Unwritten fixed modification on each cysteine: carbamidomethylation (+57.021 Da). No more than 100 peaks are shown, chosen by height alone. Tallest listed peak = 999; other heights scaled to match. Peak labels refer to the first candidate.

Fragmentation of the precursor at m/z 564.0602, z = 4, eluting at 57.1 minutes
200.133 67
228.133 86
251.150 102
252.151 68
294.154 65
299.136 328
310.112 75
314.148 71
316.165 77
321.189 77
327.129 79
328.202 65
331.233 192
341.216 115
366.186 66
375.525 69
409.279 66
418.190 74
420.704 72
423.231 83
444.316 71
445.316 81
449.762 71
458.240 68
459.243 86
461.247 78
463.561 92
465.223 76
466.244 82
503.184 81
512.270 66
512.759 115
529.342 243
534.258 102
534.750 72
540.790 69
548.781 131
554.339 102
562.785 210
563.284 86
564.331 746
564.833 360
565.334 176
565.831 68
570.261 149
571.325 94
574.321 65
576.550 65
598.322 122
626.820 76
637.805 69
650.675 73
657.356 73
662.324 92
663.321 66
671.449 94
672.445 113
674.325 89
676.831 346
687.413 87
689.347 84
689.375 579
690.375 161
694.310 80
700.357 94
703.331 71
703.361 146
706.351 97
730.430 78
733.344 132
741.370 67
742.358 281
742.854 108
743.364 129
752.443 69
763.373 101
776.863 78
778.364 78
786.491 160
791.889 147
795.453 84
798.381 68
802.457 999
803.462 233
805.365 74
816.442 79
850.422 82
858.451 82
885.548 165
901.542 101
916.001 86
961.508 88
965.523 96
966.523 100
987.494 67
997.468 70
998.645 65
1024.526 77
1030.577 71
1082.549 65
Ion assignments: b13++ (676.831), b14++ (742.358), y3 (331.233), b15++ (791.889), b14-H2O++ (733.344), b14++ isotope (742.854), y8 (901.542), y6 (671.449), y17++ (916.001), b4 (423.231), b6++ (316.165), y4 (444.316), y9 (1030.577), b11+++ (375.525), b10 (987.494)
Possible peptides:
1. TALHHAALN[Deamidated]GHVEMVNLLLAK, moderate, 75%
Measured neutral mass: 2252.212 Da

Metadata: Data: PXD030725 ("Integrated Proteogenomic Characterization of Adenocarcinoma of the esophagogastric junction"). Sample from Homo sapiens. Experimental condition: material: esophagogastric junction tissue. For digestion, trypsin was used. Mass spectrometer used: autoflex.